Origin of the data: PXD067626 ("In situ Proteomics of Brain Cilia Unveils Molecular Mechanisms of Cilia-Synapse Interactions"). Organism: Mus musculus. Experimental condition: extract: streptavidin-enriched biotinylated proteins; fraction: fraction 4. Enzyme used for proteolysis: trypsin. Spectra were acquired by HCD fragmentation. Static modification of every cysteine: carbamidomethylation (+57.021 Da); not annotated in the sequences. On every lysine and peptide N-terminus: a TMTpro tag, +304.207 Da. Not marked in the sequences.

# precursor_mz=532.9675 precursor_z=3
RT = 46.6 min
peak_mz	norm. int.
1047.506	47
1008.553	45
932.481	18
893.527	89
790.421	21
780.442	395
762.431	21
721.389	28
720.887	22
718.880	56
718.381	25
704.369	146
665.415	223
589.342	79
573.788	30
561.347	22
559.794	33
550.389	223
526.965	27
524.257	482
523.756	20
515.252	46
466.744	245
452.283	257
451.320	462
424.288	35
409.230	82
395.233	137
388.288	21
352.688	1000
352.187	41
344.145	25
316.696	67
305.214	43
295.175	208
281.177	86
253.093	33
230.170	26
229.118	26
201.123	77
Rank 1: FHDIDDVK
How sure: secure, 99%
Modifications: only the fixed ones
Molecular formula: C60[13C]14H115N13[15N]4O21
Precursor mass error: +0.1 ppm
Matched intensity: 88%
Backbone bonds with an ion: 7 of 7
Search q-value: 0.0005
What each peak is: b3++ at 352.688; b6++ at 524.257; y1+ at 451.320; y4+ at 780.442; b1+ at 452.283; b5++ at 466.744; y2+ at 550.389; y3+ at 665.415; b2++ at 295.175; b3+ at 704.369; y5+ at 893.527; b4++ at 409.230; b2+ at 589.342; internal DI-CO at 201.123; b6+ at 1047.506; b6-H2O++ at 515.252; y6+ at 1008.553; whole tag at 305.214; a1+ at 424.288; internal HD at 253.093; b7++ at 573.788; precursor-H2O+++ at 526.965; internal DI at 229.118; internal DID at 344.145; a2+ at 561.347; y4-H2O+ at 762.431; b5+ at 932.481